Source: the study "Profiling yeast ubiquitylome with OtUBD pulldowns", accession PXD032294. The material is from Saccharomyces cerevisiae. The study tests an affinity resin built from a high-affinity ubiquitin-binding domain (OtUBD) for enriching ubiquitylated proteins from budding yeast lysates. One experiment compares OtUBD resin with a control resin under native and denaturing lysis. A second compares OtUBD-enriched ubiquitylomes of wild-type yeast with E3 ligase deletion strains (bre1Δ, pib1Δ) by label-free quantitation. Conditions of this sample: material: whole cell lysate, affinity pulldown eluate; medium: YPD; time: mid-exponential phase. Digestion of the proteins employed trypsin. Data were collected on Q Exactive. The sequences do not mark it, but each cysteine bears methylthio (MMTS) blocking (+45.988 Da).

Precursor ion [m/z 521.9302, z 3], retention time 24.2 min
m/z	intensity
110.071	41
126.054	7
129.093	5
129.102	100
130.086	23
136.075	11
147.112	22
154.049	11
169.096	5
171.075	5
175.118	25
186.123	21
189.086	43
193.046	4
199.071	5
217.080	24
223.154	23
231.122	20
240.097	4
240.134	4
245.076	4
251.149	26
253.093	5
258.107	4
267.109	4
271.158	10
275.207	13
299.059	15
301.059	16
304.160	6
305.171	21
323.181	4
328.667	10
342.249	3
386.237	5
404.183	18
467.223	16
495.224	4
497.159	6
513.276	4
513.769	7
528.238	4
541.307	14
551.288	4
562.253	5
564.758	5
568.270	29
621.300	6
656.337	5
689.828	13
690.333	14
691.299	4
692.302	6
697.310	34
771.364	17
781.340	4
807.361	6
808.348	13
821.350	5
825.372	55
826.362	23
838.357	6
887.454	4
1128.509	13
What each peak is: y1 = 147.11, y2 = 275.21, y4 = 541.31, y4^2 = 271.16, y5 = 656.34, y5^2 = 328.67, y6 = 771.36, y9 = 1128.51, y9^2 = 564.76, y10^2 = 621.30, y11^2 = 689.83, b2 = 186.12, b3 = 323.18, b5 = 551.29, y1-18 = 129.10, y1-17 = 130.09, y3-18 = 386.24, b2-17 = 169.10, b3-18 = 305.17, int DDHE = 497.16, imm(H) = 110.07, y11^2 iso1 = 690.33
Potential peptides:
#1 GKHIDELDDHEKK - 99%
Modifications: none
Chemical formula: C66H106N20O24
Calculated mass: 1562.7689 Da
Precursor mass error: -0.1 ppm
Intensity explained: 42%
Source protein: Deoxyhypusine synthase (DYS1, P38791)
Protein positions: 77-89
Observed mass: 1562.769 Da
Residues the ladder does not order: G1-K2, E6-L7, H10-E11